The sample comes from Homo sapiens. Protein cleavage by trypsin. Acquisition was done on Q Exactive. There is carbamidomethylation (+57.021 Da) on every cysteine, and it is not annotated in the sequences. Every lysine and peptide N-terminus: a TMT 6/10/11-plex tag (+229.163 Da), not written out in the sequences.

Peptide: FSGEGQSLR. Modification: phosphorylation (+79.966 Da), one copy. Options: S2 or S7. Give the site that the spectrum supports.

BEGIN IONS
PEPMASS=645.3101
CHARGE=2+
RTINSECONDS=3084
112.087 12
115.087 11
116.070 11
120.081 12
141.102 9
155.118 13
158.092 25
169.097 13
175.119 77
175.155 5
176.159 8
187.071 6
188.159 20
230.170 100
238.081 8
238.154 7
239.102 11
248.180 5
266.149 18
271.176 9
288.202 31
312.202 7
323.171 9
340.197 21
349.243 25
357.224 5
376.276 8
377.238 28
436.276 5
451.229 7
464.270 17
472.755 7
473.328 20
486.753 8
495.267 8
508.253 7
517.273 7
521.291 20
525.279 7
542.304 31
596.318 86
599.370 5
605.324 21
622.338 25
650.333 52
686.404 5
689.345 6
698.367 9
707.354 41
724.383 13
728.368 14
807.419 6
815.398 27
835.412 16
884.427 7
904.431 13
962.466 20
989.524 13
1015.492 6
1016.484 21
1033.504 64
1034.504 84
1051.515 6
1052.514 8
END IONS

b3+ at 521.291, b4+ at 650.333 and b5+ at 707.354: consistent with S7, not with S2. S7 bears the modification, and the peptide is FSGEGQS[Phospho]LR.

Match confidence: 99%
Fragment assignments:
- imm. R-NH3, 112.087
- imm. F, 120.081
- y1-NH3+, 158.092
- y1+, 175.119
- GE internal, 187.071
- tag ion, 230.170
- y2-NH3+, 271.176
- y2+, 288.202
- a1+, 349.243
- y3-H3PO4+, 357.224
- b1+, 377.238
- a2+, 436.276
- b2+, 464.270
- b3+, 521.291
- y5-H3PO4+, 542.304
- precursor-H3PO4++, 596.318
- a4+, 622.338
- b4+, 650.333
- b5-H2O+, 689.345
- b5+, 707.354
- y7-H3PO4+, 728.368
- a6+, 807.419
- y8-H3PO4+, 815.398
- b6+, 835.412
- b7-H3PO4+, 904.431